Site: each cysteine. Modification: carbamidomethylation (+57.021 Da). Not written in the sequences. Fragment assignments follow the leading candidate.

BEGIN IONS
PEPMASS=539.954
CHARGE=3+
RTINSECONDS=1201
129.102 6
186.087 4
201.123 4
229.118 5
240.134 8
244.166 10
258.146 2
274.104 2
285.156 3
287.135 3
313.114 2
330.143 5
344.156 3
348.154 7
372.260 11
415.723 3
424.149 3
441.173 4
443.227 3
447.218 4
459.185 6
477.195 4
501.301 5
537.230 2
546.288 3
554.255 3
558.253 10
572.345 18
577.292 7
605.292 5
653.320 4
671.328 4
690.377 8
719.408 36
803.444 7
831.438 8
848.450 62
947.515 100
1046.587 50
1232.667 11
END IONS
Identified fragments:
947.52,y8
848.45,y7
1046.59,y9
719.41,y6
572.35,y5
372.26,y3
244.17,y2
348.15,internal EFA
129.10,y1-H2O
501.30,y4
229.12,b2
330.14,internal EFA-H2O
671.33,b7
477.20,internal EFAE
201.12,a2
653.32,b7-H2O
186.09,internal GQ
554.26,b6-H2O
344.16,internal GTGQ
285.16,internal GQV
287.14,internal TGQ
415.72,y7-H2O^2
258.15,a3
274.10,internal DGT
Putative peptide: IDGTGQVVEFAEKPK
Confidence: 0.99
Alternatives: -
Chemical formula: C72H116N18O24
Theoretical neutral mass: 1616.8410 Da
Matched intensity: 80%
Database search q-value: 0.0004
Protein match: glucose-1-phosphate adenylyltransferase (PPAR00522_LOCUS19356, A0A7S0VIV1)
Protein positions: 251-265
Residues the ladder does not order: I1-D2, G3-Q6, P14-K15

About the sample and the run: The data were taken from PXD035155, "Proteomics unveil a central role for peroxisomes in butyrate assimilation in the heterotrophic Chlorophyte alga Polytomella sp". Taxonomy: Polytomella sp. SAG 198.80. Recorded for this sample: strain: SAG 198.80; material: cells; medium: HAP medium with acetate (1 gC/L); time: exponential growth phase. enzyme=trypsin. Measurements were performed with Q Exactive HF as the instrument.